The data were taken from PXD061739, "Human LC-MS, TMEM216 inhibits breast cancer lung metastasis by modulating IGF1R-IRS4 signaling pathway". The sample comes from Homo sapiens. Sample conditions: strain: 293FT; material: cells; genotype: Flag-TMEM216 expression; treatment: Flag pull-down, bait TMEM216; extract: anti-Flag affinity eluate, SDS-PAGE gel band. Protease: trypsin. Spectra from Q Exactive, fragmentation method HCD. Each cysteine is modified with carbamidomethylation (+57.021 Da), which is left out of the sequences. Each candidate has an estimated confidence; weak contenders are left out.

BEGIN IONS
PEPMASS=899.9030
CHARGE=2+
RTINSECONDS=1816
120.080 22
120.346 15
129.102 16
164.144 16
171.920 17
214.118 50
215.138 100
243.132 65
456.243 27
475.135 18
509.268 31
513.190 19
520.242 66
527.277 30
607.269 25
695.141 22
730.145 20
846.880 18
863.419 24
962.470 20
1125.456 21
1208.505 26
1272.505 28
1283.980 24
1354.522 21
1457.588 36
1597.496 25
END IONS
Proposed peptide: EIVNAFCQETSPEM(ox)K
Estimated confidence: confident, 99%
Modified residues: oxidation on M14
Molecular formula: C75H119N19O28S2
Calculated mass: 1797.7913 Da
Explained intensity: 64%
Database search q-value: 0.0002
Protein: Fanconi anemia group D2 protein (FANCD2, Q9BXW9)
Protein's organism: Homo sapiens
Observed mass: 1797.791 Da
Residues the ladder does not order: E1-I2, C7-T10, P12-K15
Assigned peaks:
y4 520.24
y5 607.27
y9 1125.46
y10 1272.51
y12 1457.59
b2 243.13
b4 456.24
b5 527.28
y1-H2O 129.10
b5-H2O 509.27
a2 215.14
VN internal 214.12
immonium F 120.08